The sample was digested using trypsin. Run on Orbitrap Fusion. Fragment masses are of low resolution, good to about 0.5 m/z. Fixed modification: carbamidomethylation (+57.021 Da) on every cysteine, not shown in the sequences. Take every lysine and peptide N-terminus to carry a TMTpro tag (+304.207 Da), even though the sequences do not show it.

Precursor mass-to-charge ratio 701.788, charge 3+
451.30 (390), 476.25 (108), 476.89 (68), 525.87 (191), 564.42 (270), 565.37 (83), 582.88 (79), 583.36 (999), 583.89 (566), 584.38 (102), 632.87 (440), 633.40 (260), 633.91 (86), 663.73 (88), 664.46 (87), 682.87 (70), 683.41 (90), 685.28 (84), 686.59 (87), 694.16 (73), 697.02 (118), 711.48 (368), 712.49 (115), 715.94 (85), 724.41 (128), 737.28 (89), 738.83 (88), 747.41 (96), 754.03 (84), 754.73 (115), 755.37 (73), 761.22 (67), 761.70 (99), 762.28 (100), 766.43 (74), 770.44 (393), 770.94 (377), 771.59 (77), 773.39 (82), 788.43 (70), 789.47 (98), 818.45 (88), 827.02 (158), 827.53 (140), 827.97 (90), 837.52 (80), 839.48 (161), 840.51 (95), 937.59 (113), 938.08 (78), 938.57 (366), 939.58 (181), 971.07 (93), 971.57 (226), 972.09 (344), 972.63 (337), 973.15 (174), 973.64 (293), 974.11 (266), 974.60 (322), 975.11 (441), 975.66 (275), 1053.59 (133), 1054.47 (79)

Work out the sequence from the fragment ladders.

A precursor at m/z 701.788 with charge 3+ means a neutral mass of 2102.342 Da.

y ions read from the C-terminal end; the starting point is water plus a proton (19.018):
y1 451.30: +432.28 = K(+304.21)
y2 564.42: +113.12 = L/I
y3 711.48: +147.06 = F
y4 839.48: +128.00 = Q
y5 938.57: +99.09 = V
y6 1053.59: +115.02 = D
From: last y ion; to: whole peptide (MH+); difference: 1049.76 = an unresolved gap

Result: [1049.76]DVQFLK, incomplete where a mass is shown. L = Leu or Ile.

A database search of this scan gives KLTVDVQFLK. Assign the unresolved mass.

(+304.21)-K(+304.21)LTV accounts for the 1049.76 gap (calc. 1049.709).
Whole peptide: calculated 2102.328 Da, measured 2102.342.

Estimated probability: 99%
Fragment assignments: y1 = 451.30 | b4^2 = 525.87 | y2 = 564.42 | y2 13C = 565.37 | b5^2 = 583.36 | b6^2 = 632.87 | b7^2 = 697.02 | y3 = 711.48 | y3 13C = 712.49 | b8^2 = 770.44 | b9^2 = 827.02 | y4 = 839.48 | y4 13C = 840.51 | y5 = 938.57 | y5 13C = 939.58 | y6 = 1053.59 | y6 13C = 1054.47